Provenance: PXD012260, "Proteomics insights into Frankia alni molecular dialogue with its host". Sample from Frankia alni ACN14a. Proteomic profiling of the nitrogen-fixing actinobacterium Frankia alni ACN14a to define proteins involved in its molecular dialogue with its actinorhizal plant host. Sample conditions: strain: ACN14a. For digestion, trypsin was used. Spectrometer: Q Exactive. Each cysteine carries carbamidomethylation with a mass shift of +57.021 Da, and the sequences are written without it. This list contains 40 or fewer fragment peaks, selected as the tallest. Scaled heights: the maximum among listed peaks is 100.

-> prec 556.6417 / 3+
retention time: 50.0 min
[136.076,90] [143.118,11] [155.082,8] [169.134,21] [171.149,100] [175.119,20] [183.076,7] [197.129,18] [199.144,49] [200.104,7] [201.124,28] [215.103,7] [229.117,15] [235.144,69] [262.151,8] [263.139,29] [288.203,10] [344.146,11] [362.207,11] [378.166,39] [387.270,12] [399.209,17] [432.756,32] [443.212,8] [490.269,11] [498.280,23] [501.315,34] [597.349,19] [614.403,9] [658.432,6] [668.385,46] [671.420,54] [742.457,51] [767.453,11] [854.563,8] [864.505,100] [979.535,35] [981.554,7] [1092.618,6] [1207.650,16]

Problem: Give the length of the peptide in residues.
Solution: Peptide length = 15 residues.

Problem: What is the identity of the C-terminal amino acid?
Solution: Arginine (R).

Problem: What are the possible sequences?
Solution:
1) VVYVDIDPVAVVHSR - 0.99

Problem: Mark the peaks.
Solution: y8 864.505, a2 171.149, imm. Y 136.076, int VY-CO 235.144, b2 199.144, y6 668.385, int YVD 378.166, y9 979.535, y8^2 432.756, int VY 263.139, int DI-CO 201.124, y4 498.280, int PV-CO 169.134, y1 175.119, y5 597.349, int PV 197.129, y3 399.209, y11 1207.650, int DI 229.117, int DID 344.146, y9^2 490.269, y7 767.453, b3 362.207, y2 262.151, int VDID 443.212, int VD 215.103, y10 1092.618

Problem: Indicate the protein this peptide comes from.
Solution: S-adenosyl methyltransferase (FRAAL1638, Q0RQ83), residues 102 to 116.

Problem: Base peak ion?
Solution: Ion: y8. m/z: 864.505. Corresponds to the last 8 residues (PVAVVHSR), charge 1+.